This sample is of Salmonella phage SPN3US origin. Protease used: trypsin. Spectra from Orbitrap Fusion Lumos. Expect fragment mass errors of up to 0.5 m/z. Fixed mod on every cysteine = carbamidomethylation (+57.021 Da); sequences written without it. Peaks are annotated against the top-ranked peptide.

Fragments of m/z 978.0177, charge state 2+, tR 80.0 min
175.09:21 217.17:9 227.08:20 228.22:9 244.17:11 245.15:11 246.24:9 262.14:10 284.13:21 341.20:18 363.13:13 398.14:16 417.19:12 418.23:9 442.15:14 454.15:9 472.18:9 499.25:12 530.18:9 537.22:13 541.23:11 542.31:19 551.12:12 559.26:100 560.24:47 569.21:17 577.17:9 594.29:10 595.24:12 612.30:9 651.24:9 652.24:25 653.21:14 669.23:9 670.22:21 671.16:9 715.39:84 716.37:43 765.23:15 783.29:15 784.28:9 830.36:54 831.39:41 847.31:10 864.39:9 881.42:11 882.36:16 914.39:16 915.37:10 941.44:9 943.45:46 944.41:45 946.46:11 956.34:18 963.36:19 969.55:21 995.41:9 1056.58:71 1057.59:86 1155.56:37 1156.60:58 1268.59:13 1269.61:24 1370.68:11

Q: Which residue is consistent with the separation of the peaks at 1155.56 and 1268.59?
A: The residue mass of leucine or isoleucine (L/I) is 113.08, which matches the gap of 113.03.

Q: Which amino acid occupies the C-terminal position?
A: R, that is, arginine.

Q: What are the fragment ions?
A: [(175.09, "y1"), (245.15, "y2-NH3"), (262.14, "y2"), (363.13, "y3"), (454.15, "b5-H2O"), (472.18, "b5"), (541.23, "y5-H2O"), (542.31, "y5-NH3"), (559.26, "y5"), (560.24, "y5 M+1"), (569.21, "b6-NH3"), (669.23, "b7-H2O"), (670.22, "b7-NH3"), (671.16, "b7-NH3 M+1"), (715.39, "y7"), (716.37, "y7 M+1"), (783.29, "b8-NH3"), (784.28, "b8-NH3 M+1"), (830.36, "y8"), (881.42, "b9-H2O"), (882.36, "b9-NH3"), (943.45, "y9"), (995.41, "b10-NH3"), (1056.58, "y10"), (1155.56, "y11"), (1268.59, "y12"), (1269.61, "a13")]

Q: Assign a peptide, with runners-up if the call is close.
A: GMGPENTLVLIDGVPVTSR
Match probability: 99%

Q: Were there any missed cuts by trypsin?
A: No site was missed.

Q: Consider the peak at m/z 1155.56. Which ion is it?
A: For m/z 1155.56, the assignment is y11: the last 11 residues (VLIDGVPVTSR), charge 1+.